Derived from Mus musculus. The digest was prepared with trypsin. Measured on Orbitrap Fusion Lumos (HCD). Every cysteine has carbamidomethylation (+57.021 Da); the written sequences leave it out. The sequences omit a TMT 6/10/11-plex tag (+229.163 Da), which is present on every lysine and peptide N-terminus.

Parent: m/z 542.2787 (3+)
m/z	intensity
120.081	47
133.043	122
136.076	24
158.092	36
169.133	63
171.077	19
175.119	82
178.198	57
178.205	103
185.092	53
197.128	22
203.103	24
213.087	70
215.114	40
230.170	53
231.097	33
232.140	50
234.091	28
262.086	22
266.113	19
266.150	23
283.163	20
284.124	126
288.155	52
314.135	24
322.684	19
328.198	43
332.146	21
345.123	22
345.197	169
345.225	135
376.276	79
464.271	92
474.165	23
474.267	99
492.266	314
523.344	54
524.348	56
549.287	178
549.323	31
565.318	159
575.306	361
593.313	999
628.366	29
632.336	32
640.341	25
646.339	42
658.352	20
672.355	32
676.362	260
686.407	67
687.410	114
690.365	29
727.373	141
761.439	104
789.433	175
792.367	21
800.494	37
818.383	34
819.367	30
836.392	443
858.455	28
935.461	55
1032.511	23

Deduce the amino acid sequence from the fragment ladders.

The neutral mass of the precursor (m/z 542.2787, 3+) is 1623.814 Da.

y-ion series, C-terminus onward, starting at 19.018 (water plus a proton):
y1 175.119: +156.101 = R
y2 232.140: +57.021 = G
y3 345.225: +113.085 = L/I
y4 474.267: +129.042 = E
y6 676.362: +202.095 = possibly A + M, or T + T
y7 836.392: +160.030 = C(+57.02)
y8 935.461: +99.069 = V
y9 1032.511: +97.050 = P
From the last y ion to the whole peptide (MH+): 592.31 = a gap that this step does not resolve

b series, read from the N-terminus, beginning at a proton (1.007):
b1 345.197: +344.190 = D with the terminal +229.16
b2 492.266: +147.069 = F
b3 593.313: +101.047 = T
b4 690.365: +97.052 = P
b5 789.433: +99.068 = V

Sequence with mass gaps: DFTPVC{202.095}ELGR. Any L could be I.

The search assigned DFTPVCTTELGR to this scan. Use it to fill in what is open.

- TT: calculated 202.095, observed 202.095
Total: 1623.813 Da calculated, 1623.814 Da from the precursor.

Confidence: 99%
Peaks accounted for:
b3 593.313
y7 836.392
b2 492.266
y6 676.362
b5 789.433
b1 345.197
a3 565.318
y3 345.225
immonium C(cam) 133.043
a5 761.439
y4 474.267
a2 464.271
y1 175.119
int TE-H2O 213.087
int PV-CO 169.133
y8 935.461
intact tag 230.170
int TT-H2O 185.092
y2 232.140
immonium F 120.081
y3-NH3 328.198
y2-NH3 215.114
y1-NH3 158.092
y7-H2O 818.383
int TE 231.097
b4-H2O 672.355
y7-NH3 819.367
b4 690.365
int CT-CO 234.091
int TT 203.103
int TTE-H2O 314.135
y9 1032.511
int PV 197.128
int CT 262.086
int TTE 332.146
y6-H2O 658.352